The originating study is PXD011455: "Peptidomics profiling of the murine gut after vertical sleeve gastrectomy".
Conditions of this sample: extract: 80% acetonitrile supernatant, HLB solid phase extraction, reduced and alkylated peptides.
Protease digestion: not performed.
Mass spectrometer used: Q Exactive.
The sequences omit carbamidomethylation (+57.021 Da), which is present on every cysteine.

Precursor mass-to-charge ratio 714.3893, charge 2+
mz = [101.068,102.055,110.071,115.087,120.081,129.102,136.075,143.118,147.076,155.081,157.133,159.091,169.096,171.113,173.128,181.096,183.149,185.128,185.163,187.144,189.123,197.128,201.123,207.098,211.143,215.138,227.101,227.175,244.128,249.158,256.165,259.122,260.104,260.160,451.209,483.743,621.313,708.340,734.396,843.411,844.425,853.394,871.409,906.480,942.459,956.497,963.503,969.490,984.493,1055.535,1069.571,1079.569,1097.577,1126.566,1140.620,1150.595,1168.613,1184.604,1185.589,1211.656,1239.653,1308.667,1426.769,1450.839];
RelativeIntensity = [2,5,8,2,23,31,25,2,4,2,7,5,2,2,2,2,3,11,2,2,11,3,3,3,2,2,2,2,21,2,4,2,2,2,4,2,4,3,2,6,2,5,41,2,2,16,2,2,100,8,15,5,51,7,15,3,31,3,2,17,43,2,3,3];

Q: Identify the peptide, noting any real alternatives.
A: {"MRYVASYLLAALG": "99%"}

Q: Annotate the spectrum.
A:
984.493: b8
1097.577: b9
1239.653: b11
871.409: b7
1168.613: b10
136.075: Y immonium
1211.656: a11
956.497: a8
1140.620: y11
185.128: internal-LA
189.123: y2
157.133: internal-LA-CO
843.411: a7
853.394: b7-H2O
1079.569: b9-H2O
256.165: internal-LAA
621.313: b5
451.209: b3
1150.595: b10-H2O
708.340: b6
227.175: internal-LL
483.743: b8-H2O++
171.113: y2-H2O
260.160: y3

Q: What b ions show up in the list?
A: b3, b5, b6, b7, b8, b9, b10 and b11.

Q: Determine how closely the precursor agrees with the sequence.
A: The computed m/z is 714.3894; the error is therefore -0.1 ppm.